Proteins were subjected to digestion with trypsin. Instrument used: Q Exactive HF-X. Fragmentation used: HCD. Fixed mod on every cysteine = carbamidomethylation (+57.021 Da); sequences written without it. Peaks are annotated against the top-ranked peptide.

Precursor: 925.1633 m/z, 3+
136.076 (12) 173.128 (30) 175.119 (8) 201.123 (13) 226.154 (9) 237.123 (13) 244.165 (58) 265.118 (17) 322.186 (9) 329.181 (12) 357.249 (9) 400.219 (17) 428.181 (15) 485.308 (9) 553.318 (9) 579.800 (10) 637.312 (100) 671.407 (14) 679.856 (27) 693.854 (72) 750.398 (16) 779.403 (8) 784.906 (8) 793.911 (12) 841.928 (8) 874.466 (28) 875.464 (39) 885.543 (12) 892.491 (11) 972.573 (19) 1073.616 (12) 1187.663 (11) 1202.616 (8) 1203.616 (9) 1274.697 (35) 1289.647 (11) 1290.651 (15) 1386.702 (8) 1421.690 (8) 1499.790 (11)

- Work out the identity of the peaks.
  {"y2 +PK": 244.165, "y3 +I": 357.249, "y4 +Q": 485.308, "y6 +SV": 671.407, "y8 +TL": 885.543, "y9 +S": 972.573, "y10 +T": 1073.616, "y11 +N": 1187.663, "y12 +S": 1274.697, "b2 +TV": 201.123, "b3 +Q": 329.181, "b4 +A": 400.219, "b7 +IHE": 779.403, "b8 +I": 892.491, "b10^2 +HE": 579.800, "b11^2 +D": 637.312, "b12 +L": 1386.702, "b12^2": 693.854, "b13 +I": 1499.790, "b13^2": 750.398, "b14^2 +S": 793.911, "y2-H2O": 226.154, "b8-NH3": 875.464, "b14-H2O^2": 784.906, "b15-H2O^2": 841.928, "a2": 173.128, "int AIH": 322.186}

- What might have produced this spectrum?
  TVQAIHEIHEDLISNTSTLSVQIPK
ID confidence: very strong